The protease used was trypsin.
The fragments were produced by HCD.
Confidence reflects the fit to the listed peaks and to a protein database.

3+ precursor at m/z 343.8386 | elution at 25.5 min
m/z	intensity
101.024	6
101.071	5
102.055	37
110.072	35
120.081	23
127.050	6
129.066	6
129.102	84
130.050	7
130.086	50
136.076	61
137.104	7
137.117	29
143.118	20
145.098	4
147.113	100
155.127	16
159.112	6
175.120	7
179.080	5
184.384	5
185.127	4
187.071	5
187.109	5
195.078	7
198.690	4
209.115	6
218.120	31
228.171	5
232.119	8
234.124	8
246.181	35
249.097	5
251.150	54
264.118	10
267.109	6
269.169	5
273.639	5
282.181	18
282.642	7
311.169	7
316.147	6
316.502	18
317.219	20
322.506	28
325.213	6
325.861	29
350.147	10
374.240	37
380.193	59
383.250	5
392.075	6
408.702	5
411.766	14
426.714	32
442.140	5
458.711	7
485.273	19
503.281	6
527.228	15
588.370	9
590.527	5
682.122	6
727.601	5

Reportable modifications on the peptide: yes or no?
Yes, it bears oxidation on M4.

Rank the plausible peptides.
LHEM[Oxidation]EGAVK
Conf.: 99%
Alternative assignments: -

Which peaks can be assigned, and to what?
y1 = 147.113, y2 = 246.181, y3 = 317.219, y3++ = 159.112, y4 = 374.240, y5 = 503.281, y8++ = 458.711, b2 = 251.150, b3 = 380.193, b4 = 527.228, b4++ = 264.118, y1-H2O = 129.102, y1-NH3 = 130.086, y2-H2O = 228.171, y5-H2O = 485.273, y8-CH4SO++ = 426.714, parent-CH4SO+++ = 322.506, internal GA-CO = 101.071, internal GA = 129.066, internal EG = 187.071, internal HE-H2O = 249.097, internal HE = 267.109, imm(E) = 102.055, imm(H) = 110.072

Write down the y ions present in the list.
y1, y2, y3, y4, y5 and y8.

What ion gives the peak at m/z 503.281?
The signal at m/z 503.281 is annotated y5: the last 5 residues (EGAVK), charge 1+.